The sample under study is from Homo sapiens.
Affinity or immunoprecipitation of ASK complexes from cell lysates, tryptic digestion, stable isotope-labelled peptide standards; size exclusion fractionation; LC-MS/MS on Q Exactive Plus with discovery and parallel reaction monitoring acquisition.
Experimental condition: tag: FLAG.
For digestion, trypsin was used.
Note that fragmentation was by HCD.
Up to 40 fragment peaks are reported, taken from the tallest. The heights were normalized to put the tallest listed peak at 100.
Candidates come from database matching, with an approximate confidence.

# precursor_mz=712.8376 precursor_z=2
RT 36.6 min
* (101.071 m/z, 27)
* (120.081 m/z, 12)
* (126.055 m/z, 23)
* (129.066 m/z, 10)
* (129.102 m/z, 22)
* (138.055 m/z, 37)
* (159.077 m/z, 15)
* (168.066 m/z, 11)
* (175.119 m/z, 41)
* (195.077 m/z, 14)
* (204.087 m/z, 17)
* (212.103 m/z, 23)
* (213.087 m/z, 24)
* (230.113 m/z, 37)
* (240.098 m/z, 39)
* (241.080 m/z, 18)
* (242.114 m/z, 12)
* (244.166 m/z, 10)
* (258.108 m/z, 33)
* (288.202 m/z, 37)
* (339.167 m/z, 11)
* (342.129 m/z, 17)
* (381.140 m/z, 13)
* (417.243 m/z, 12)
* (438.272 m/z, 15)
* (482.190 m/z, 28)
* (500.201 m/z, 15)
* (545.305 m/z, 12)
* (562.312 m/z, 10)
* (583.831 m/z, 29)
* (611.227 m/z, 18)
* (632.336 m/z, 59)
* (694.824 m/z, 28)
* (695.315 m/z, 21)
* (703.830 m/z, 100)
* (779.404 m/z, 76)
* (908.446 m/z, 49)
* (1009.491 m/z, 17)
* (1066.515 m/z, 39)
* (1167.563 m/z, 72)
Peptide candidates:
* QETGTEFSQELR 0.99
Elemental formula: C59H93N17O24
Error: +1.9 ppm
Source protein: IQ calmodulin-binding motif-containing protein 1 (IQCB1, Q15051)
Residues the ladder does not order: Q1-E2
Fragment assignments: 703.83 [prec-18^2]; 779.40 [y6]; 1167.56 [y10]; 632.34 [y5]; 908.45 [y7]; 175.12 [y1]; 1066.52 [y9]; 240.10 [b2-18]; 230.11 [a2]; 288.20 [y2]; 258.11 [b2]; 101.07 [a1]; 241.08 [b2-17]; 1009.49 [y8]; 342.13 [b3-17]; 500.20 [b5-17]; 159.08 [int. TG]; 545.31 [y4]; 417.24 [y3]; 120.08 [immonium F]